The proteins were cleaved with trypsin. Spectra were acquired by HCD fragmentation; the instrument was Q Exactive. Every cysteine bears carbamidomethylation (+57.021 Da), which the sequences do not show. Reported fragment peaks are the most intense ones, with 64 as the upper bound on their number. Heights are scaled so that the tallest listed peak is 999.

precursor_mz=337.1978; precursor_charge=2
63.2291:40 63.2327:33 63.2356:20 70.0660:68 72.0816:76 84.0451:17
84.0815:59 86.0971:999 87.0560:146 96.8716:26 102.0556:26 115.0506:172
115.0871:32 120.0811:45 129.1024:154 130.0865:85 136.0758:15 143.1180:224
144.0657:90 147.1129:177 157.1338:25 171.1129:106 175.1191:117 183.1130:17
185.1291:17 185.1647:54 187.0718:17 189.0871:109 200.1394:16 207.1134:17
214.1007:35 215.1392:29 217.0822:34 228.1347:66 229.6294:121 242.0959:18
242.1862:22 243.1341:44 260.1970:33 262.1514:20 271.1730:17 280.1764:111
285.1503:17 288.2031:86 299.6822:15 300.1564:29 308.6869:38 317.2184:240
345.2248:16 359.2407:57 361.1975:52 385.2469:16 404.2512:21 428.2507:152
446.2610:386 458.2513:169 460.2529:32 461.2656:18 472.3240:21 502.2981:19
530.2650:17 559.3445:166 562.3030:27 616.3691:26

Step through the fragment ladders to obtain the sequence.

Precursor neutral mass is 672.381 Da (m/z 337.1978, charge state 2+).

y-ion ladder, read starting at the C-terminus, from H2O plus a proton (19.018):
y1 147.1129: +128.0951 = K
y2 260.1970: +113.0841 = L/I
y3 317.2184: +57.0214 = G
y4 446.2610: +129.0426 = E
y5 559.3445: +113.0835 = L/I
y6 616.3691: +57.0246 = G
What is left from the last y ion to MH+: 57.02 = G

b series | from N-terminus | start H+ (1.007):
b(n) 115.0506: +114.0433 = tentatively N, or G + G
b(n) 228.1347: +113.0841 = L/I

The matching peptide is GGLEGLK; 672.381 Da is its calculated mass. These steps cannot tell L from I.

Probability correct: 0.99
Annotation:
84.0451	imm. E-H2O
84.0815	imm. K-NH3
86.0971	imm. L/I
87.0560	a2
102.0556	imm. E
115.0506	b2
129.1024	y1-H2O
130.0865	y1-NH3
143.1180	int. GL-CO
147.1129	y1
171.1129	int. GL
187.0718	int. EG
200.1394	a3
215.1392	int. LE-CO
228.1347	b3
242.1862	y2-H2O
243.1341	int. LE
260.1970	y2
271.1730	y5-H2O^2
280.1764	y5^2
299.6822	y6-H2O^2
300.1564	int. GLE
308.6869	y6^2
317.2184	y3
428.2507	y4-H2O
446.2610	y4
559.3445	y5
616.3691	y6